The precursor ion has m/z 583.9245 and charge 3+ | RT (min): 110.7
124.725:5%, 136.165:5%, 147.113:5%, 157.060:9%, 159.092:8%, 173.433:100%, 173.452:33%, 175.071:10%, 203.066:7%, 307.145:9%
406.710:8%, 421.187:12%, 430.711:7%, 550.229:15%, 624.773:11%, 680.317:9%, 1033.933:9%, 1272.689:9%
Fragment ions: y1 147.113; y2 307.145; y3 421.187; y4 550.229; y10++ 624.773; b2 203.066; a2 175.071; imm W 159.092
Likeliest peptide: SDLWHSIETMENC[+57.0215]K
Assignment confidence: fairly confident
Not ruled out: -
Precursor mass error: +1.1 ppm
Bonds covered: 6 of 13
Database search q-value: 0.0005
Protein match: Gene model 57858 (Gm57858, E9PVZ3)
Position in protein: 492-505
Organism: Mus musculus
Order not fixed by the main ion series: S1-D2, L3-W4, H5-M10

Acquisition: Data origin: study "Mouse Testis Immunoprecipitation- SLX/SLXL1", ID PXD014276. Organism: Mus musculus. Sample details: material: testis lysate; treatment: SLX/SLXL1 antibody immunoprecipitation. Protease used: trypsin. Fragmentation used: HCD.